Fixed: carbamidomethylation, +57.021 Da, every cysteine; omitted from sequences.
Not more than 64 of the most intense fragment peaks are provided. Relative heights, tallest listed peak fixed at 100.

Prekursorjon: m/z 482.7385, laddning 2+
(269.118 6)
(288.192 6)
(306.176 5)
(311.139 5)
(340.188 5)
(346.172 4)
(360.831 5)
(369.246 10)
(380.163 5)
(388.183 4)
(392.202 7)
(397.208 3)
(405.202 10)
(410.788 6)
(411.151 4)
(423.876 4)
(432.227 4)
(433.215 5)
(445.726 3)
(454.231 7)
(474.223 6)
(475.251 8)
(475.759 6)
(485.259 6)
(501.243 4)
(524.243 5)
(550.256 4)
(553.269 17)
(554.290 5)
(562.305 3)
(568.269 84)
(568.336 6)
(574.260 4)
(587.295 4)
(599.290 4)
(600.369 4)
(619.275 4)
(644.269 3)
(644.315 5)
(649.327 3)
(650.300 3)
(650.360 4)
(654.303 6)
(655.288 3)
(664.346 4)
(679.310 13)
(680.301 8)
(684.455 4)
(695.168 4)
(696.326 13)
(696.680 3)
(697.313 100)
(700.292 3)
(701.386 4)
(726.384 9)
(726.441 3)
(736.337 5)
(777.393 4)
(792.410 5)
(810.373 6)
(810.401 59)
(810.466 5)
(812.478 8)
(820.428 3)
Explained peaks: 340.188 PIE internal, 388.183 y3-NH3, 397.208 b4, 405.202 y3, 454.231 y7++, 474.223 precursor-NH3++, 550.256 y4-H2O, 568.269 y4, 679.310 y5-H2O, 680.301 y5-NH3, 697.313 y5, 810.401 y6
Peptide matches:
  GPIEYTER, probability 0.99
PTMs: none | Monoisotopic mass: 963.4662 Da | Matched intensity: 53% | Bond coverage: 5 of 7 | Protein match: ATP synthase subunit alpha (atpA, A0A290MP74) | Protein positions: 120-127 | Taxon: Caulobacter vibrioides | Observed mass: 963.462 Da

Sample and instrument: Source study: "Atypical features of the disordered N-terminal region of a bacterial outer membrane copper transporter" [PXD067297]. The material is from Caulobacter vibrioides NA1000. Proteins were subjected to digestion with trypsin. MS used: timsTOF Pro.